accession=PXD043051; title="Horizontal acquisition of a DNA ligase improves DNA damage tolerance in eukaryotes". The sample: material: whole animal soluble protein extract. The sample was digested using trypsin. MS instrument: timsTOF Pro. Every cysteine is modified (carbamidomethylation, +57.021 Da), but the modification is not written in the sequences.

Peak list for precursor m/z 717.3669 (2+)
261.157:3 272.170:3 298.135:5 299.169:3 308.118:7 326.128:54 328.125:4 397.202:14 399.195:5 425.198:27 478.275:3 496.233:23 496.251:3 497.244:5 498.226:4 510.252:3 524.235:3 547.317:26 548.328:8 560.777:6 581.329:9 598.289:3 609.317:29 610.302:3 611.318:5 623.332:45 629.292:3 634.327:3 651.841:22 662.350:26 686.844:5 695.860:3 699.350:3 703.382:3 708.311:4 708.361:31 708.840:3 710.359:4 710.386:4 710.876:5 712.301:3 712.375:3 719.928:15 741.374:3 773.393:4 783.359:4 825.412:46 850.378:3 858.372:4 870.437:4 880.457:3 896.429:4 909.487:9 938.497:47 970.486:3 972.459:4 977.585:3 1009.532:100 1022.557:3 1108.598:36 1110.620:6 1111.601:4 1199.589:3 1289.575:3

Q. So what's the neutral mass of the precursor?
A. Subtract 1.00728 from the m/z and multiply the result by 2: 1432.719 Da.

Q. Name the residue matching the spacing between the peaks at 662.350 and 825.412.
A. The peaks are 163.062 apart, matching tyrosine (Y) with residue mass 163.063.

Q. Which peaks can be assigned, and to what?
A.
y5	547.317
y6	662.350
y7	825.412
y8	938.497
y9	1009.532
y10	1108.598
y11 2+	623.332
y12 2+	651.841
b3	326.128
b4	425.198
b5	496.233
b6	609.317
b3-H2O	308.118
a3	298.135
a4	397.202
parent-H2O 2+	708.361
parent-NH3 2+	708.840

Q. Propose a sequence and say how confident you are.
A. MGHVALYDTLTGR (99%)

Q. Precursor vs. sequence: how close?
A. theoretical_mz=717.3639; error=+4.2 ppm.

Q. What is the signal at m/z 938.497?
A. What appears at m/z 938.497 is y8, namely the last 8 residues (LYDTLTGR), charge 1+.